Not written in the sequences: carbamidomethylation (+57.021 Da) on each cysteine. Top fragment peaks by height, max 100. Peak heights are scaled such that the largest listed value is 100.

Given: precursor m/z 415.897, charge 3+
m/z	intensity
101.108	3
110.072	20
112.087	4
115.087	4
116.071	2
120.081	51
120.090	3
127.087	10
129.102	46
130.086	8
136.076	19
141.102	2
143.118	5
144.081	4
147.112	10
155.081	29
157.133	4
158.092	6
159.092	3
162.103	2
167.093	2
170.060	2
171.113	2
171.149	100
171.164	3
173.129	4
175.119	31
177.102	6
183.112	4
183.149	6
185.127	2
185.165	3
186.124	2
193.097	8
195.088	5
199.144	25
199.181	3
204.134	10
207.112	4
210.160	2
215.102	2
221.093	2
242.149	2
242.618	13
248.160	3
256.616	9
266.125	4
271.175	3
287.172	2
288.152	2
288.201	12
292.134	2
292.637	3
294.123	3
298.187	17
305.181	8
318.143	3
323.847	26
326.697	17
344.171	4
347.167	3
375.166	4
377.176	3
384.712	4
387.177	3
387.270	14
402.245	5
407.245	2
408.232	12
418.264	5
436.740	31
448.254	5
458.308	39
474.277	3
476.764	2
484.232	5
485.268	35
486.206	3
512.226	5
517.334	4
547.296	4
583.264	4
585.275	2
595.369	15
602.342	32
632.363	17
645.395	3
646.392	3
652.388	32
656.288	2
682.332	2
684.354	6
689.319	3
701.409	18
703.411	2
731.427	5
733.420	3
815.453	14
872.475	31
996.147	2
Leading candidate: LYPGNQVLWR
Chance of being right: 98%
Modifications: none
Formula: C59H88N16O14
Explained intensity: 24%
Bond coverage: 6 of 9
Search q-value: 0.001
Source protein: Nuclear exosome regulator NRDE2 (NRDE2, Q9H7Z3)
Protein positions: 993-1002
Taxon: Homo sapiens
Precursor neutral mass: 1244.669 Da
Interpreted peaks:
175.119: y1+
474.277: y3+
701.409: y5+
815.453: y6+
408.232: y6++
872.475: y7+
436.740: y7++
485.268: y8++
323.847: y8+++
158.092: y1-NH3+
344.171: y2-NH3+
318.143: int(YPG)
112.087: imm R-NH3
136.076: imm Y
159.092: imm W

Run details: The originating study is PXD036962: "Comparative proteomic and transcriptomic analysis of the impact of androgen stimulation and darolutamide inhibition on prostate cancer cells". The sample under study is from Homo sapiens. Sample details: strain: VCaP; material: prostate cancer cell line. Peptides were generated by digestion with trypsin. The mass spectrometer used was Q Exactive Plus, with HCD as the fragmentation method.